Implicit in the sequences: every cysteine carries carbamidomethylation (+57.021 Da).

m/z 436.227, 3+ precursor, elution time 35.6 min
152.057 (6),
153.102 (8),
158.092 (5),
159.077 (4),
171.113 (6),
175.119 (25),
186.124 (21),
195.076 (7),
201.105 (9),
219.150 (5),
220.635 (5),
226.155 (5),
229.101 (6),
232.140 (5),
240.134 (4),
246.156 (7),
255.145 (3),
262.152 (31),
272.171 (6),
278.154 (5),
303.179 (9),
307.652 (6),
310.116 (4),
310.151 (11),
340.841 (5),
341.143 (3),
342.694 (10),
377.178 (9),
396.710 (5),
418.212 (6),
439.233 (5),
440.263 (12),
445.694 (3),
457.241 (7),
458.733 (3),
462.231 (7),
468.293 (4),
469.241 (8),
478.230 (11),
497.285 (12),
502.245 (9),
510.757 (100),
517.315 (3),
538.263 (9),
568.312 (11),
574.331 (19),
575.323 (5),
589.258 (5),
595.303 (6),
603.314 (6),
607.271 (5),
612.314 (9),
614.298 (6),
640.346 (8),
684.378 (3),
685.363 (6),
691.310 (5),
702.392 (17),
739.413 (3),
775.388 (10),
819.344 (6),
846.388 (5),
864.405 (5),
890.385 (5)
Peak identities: 175.119 -> y1; 396.710 -> y6 2+; 462.231 -> y7 2+; 510.757 -> y8 2+; 340.841 -> y8 3+; 603.314 -> y10 2+; 159.077 -> b2; 158.092 -> y1-NH3; 775.388 -> y6-NH3; 502.245 -> y8-NH3 2+
Best match: TGKPMFEQGRR
Match confidence: 99%
Mods: none; Molecular formula: C55H91N19O16S; Calculated monoisotopic mass: 1305.6612 Da; Matched intensity: 30%; Cleavages seen: 6 of 10; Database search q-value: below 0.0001; Source protein: Lipid A biosynthesis lauroyl acyltransferase, putative (SPO2310, Q5LR22); Taxon: Ruegeria pomeroyi; Precursor neutral mass: 1305.659 Da; Residues whose order the peaks leave open: F6-R10

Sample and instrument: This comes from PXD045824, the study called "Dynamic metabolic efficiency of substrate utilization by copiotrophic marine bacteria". Species listed for the study: Alteromonas macleodii and Ruegeria pomeroyi DSS-3. Enzyme: trypsin. Analysis was carried out on Orbitrap Fusion.